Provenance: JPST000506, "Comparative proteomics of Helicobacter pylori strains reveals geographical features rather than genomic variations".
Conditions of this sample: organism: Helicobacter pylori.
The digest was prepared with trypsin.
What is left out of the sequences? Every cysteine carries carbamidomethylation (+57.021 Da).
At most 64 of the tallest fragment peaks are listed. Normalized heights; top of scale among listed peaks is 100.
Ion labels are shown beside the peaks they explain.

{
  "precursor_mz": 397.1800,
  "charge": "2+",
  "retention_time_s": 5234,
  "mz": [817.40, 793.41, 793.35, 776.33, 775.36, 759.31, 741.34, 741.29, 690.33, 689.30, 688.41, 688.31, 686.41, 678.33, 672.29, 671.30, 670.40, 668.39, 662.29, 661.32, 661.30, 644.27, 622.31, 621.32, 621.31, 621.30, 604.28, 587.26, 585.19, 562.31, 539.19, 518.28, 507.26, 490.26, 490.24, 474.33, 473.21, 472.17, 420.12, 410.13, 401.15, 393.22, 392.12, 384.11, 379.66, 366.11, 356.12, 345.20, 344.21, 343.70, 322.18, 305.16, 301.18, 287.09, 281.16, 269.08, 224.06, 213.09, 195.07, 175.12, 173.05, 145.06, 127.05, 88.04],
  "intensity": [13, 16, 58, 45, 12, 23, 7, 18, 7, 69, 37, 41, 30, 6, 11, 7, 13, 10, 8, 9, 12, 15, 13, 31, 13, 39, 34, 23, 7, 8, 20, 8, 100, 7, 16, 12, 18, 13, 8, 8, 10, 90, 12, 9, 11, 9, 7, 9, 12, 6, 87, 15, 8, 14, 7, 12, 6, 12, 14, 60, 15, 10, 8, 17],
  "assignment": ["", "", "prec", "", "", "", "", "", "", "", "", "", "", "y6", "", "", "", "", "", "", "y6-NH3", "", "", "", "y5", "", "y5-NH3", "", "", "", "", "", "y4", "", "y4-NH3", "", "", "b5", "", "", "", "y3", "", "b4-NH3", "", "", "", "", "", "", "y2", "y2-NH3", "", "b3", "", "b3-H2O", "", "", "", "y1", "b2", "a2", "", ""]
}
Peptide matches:
1. DGNNAFR (99%)
Error: -7.6 ppm
Matched intensity: 43%
Backbone bonds with an ion: 6 of 6
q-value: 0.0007
Neutral mass: 792.345 Da
Order taken from the database: none